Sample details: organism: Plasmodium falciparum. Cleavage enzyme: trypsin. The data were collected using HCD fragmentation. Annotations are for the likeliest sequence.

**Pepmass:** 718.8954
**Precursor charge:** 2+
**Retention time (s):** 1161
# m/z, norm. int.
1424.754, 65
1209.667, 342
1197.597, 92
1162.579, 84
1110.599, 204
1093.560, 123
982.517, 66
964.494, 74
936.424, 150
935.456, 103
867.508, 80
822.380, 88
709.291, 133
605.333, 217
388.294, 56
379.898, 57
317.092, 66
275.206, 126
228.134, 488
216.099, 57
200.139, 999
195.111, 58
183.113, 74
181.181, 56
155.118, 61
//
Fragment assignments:
200.139: a2
228.134: b2
275.206: y2
388.294: y3
605.333: y10²⁺
867.508: y7
936.424: b8
982.517: y8
1093.560: y9-NH3
1110.599: y9
1162.579: b10
1209.667: y10
Candidate: NIVQDNHDIIKK
Confidence in the match: 99%
Modifications: none | Elemental formula: C62H105N19O20 | Mass error: -1.4 ppm | Bond coverage: 7 of 11 | Neutral mass: 1435.776 Da